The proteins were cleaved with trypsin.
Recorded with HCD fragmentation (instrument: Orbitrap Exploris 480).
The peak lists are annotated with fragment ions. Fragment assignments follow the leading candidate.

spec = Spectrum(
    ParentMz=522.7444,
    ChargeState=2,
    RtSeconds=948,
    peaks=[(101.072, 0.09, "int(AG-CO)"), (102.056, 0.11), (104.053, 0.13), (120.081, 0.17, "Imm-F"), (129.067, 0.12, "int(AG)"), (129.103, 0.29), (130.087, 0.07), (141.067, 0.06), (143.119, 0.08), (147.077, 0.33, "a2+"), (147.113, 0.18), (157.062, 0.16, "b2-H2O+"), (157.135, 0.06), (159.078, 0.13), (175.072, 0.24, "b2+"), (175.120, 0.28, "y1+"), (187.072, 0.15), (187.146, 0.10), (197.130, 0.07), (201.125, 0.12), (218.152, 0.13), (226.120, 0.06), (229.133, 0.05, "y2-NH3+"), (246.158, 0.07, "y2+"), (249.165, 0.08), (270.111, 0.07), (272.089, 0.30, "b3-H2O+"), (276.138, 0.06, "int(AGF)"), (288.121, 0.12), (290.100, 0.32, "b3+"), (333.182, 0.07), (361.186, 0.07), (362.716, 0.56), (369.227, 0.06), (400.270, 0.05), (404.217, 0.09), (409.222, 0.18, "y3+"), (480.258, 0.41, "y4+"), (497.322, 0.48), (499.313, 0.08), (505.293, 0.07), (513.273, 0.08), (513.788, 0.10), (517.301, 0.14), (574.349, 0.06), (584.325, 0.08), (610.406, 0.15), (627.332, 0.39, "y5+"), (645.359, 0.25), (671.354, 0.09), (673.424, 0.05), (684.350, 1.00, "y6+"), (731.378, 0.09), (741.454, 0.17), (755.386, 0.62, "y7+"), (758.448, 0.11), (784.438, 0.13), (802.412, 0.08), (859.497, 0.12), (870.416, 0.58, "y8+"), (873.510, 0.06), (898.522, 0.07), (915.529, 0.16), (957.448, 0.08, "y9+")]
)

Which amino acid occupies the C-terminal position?
R = arginine.

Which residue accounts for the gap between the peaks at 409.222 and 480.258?
Difference 71.036, in line with alanine (A) (residue mass 71.037).

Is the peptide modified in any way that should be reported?
No modifications to list.

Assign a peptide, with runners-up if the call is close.
SSDAGFAYAR
Confidence: high, 99%
Alternative assignments: none found
Probably co-isolated: ADTIQLADAK, 2+, precursor 523.28. Ions: y1+ 147.113, b2+ 187.072, y2+ 218.152, b3+ 288.121, y4+ 404.217, y5+ 517.301, y6+ 645.359, y7+ 758.448, y8+ 859.497